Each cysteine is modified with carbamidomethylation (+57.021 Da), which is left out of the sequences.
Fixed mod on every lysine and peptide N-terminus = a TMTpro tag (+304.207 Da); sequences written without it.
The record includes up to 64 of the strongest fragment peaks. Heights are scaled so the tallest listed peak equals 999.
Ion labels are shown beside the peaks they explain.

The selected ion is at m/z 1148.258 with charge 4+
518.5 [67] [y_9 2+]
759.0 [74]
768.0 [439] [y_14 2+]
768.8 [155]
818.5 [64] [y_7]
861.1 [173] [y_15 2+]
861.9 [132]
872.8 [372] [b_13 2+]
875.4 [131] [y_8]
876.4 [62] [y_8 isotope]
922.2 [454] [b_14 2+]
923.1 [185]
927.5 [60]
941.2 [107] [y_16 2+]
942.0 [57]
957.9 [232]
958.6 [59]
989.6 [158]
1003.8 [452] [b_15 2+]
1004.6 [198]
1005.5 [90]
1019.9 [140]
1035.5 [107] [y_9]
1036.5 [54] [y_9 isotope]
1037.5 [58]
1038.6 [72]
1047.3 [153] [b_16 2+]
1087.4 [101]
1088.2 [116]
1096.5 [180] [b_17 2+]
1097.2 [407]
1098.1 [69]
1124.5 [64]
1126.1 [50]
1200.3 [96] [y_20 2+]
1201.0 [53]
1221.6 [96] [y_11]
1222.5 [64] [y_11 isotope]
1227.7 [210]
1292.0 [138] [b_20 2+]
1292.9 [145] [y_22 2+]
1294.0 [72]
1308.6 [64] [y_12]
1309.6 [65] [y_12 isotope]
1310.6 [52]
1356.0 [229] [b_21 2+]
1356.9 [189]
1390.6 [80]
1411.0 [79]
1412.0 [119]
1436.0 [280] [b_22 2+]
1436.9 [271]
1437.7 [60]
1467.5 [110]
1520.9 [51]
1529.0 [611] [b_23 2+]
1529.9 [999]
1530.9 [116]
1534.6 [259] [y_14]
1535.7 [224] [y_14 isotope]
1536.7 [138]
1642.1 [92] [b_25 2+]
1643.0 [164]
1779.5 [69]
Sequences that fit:
* WTPPQDSGGREDIVYSVTCEQCWPESGECGPCEASVR (90%)
Mods: only the fixed ones; Elemental formula: C186[13C]7H290N52[15N]2O68S4; Calculated monoisotopic mass: 4588.9953 Da; Taxon: Homo sapiens; Order not shown by the fragments: W1-I13, T18-E20, P24-E25, G27-E28, P31-R37

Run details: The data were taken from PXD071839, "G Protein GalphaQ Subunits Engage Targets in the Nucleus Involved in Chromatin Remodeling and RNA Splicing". This sample is of Homo sapiens origin. Sample details: strain: HEK293A; material: cells; extract: streptavidin pulldown of biotinylated proteins; multiplexed conditions: Galphaq(Q209L)-TurboID, Galphaq(wild type)-TurboID, TurboID-CaaX control. The proteins underwent trypsin digestion. Data were collected with CID fragmentation on Orbitrap Fusion. Fragments were measured at unit resolution, so match them within 0.5 m/z.